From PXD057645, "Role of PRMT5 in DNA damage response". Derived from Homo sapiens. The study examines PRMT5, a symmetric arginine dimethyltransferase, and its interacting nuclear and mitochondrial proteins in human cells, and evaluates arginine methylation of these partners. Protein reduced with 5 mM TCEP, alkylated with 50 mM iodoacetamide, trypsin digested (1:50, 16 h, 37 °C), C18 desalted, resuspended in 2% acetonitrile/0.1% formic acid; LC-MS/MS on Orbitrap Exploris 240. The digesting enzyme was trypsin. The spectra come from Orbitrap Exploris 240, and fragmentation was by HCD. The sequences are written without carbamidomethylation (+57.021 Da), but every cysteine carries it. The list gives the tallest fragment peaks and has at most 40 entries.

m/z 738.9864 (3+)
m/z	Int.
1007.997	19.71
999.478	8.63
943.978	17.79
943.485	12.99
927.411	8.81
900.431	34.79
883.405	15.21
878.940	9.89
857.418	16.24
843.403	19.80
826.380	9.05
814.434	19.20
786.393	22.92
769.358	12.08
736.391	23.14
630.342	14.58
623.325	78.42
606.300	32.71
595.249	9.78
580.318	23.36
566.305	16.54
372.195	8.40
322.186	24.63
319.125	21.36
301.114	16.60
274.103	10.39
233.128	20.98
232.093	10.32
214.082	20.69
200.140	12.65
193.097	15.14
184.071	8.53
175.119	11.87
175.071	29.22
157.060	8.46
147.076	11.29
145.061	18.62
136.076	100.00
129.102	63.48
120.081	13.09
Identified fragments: 322.19 (y2), 566.31 (y4), 623.33 (y5), 786.39 (y6), 843.40 (y7), 900.43 (y8), 175.07 (b2), 232.09 (b3), 319.13 (b4), 606.30 (y5-NH3), 769.36 (y6-NH3), 826.38 (y7-NH3), 883.41 (y8-NH3), 157.06 (b2-H2O), 214.08 (b3-H2O), 301.11 (b4-H2O), 147.08 (a2), 145.06 (int. SG), 595.25 (int. PYGGGY), 120.08 (immonium F), 136.08 (immonium Y)
Peptide matches:
1. SSGSPYGGGYGSGGGSGGYGSR[Deamidated]RF [35%]
2. another sequence or form [65%]
Measured neutral mass: 2213.937 Da